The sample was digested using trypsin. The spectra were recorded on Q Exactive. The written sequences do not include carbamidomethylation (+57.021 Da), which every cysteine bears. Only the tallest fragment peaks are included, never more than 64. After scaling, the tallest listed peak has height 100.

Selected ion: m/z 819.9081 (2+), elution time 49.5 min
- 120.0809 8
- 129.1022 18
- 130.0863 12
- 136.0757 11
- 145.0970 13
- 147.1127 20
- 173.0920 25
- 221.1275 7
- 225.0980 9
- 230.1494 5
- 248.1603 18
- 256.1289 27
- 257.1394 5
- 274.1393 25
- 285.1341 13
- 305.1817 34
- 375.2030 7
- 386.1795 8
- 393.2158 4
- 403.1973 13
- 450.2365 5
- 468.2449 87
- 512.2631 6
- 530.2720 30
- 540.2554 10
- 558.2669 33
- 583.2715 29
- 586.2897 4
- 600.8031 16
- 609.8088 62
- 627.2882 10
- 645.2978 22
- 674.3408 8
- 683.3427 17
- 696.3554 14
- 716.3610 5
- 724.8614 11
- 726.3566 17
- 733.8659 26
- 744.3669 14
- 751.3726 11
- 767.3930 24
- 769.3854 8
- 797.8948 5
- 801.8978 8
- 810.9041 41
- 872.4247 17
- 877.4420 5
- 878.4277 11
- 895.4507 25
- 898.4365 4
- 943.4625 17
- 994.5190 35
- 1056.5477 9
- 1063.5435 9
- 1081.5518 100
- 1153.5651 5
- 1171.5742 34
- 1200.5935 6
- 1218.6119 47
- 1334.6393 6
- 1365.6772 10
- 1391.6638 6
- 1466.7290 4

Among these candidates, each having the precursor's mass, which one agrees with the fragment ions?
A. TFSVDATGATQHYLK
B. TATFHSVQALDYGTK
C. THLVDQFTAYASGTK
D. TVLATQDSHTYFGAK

Choice B, TATFHSVQALDYGTK.

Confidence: 99%
Ions assigned: immonium F at 120.0809; y(1)-H2O at 129.1022; y(1)-NH3 at 130.0863; immonium Y at 136.0757; a(2) at 145.0970; y(1) at 147.1127; b(2) at 173.0920; HS internal at 225.0980; y(2)-H2O at 230.1494; y(2) at 248.1603; b(3)-H2O at 256.1289; FH-CO internal at 257.1394; b(3) at 274.1393; FH internal at 285.1341; y(3) at 305.1817; TFH internal at 386.1795; b(4)-H2O at 403.1973; y(4)-H2O at 450.2365; y(4) at 468.2449; a(5) at 530.2720; b(5)-H2O at 540.2554; b(5) at 558.2669; y(5) at 583.2715; b(11) 2+ at 586.2897; y(11)-H2O 2+ at 600.8031; y(11) 2+ at 609.8088; b(6)-H2O at 627.2882; b(6) at 645.2978; y(12)-H2O 2+ at 674.3408; y(12) 2+ at 683.3427; y(6) at 696.3554; y(13)-H2O 2+ at 724.8614; b(7)-H2O at 726.3566; y(13) 2+ at 733.8659; b(7) at 744.3669; y(7) at 767.3930; y(14) 2+ at 769.3854; prec-H2O 2+ at 810.9041; b(8) at 872.4247; y(8)-H2O at 877.4420; y(8)-NH3 at 878.4277; y(8) at 895.4507; b(9) at 943.4625; y(9) at 994.5190; b(10) at 1056.5477; y(10)-H2O at 1063.5435; y(10) at 1081.5518; b(11)-H2O at 1153.5651; b(11) at 1171.5742; y(11)-H2O at 1200.5935; y(11) at 1218.6119; b(12) at 1334.6393; y(12) at 1365.6772; b(13) at 1391.6638; y(13) at 1466.7290